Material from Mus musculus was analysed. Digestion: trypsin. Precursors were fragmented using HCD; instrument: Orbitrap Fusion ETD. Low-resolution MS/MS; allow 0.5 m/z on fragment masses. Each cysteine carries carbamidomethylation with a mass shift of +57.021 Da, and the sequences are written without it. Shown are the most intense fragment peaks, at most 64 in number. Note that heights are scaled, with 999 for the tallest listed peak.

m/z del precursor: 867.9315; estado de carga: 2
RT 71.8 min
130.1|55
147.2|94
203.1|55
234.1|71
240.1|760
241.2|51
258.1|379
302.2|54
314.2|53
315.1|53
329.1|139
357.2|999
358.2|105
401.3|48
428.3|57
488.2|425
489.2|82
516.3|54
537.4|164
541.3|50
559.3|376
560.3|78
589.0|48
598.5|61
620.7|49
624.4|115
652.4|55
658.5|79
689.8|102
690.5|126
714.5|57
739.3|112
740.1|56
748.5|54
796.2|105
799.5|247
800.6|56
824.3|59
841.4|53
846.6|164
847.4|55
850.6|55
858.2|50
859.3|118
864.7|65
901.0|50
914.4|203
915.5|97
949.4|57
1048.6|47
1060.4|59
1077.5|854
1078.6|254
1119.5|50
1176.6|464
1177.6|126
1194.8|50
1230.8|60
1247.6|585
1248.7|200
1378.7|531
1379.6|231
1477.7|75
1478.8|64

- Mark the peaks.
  {"y1": 147.2, "y2": 234.1, "y4": 537.4, "y5": 652.4, "y6": 799.5, "y7": 914.4, "y8": 1077.5, "y9": 1176.6, "y9^2": 589.0, "y10": 1247.6, "y10^2": 624.4, "y11": 1378.7, "y11^2": 689.8, "y12": 1477.7, "y12^2": 739.3, "y13^2": 796.2, "b2": 258.1, "b3": 357.2, "b4": 488.2, "b5": 559.3, "b6": 658.5, "y1-NH3": 130.1, "y8-NH3": 1060.4, "b2-H2O": 240.1, "b5-H2O": 541.3, "a3": 329.1, "b3 13C": 358.2, "b4 13C": 489.2, "b5 13C": 560.3, "y6 13C": 800.6, "y7 13C": 915.5, "y8 13C": 1078.6, "y9 13C": 1177.6, "y10 13C": 1248.7, "y11 13C": 1379.6, "y12 13C": 1478.8}

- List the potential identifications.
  {"[+43.0058]-TLVMAVYDFDRFSK": "strong, 90%"}

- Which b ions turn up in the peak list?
  b2, b3, b4, b5 and b6.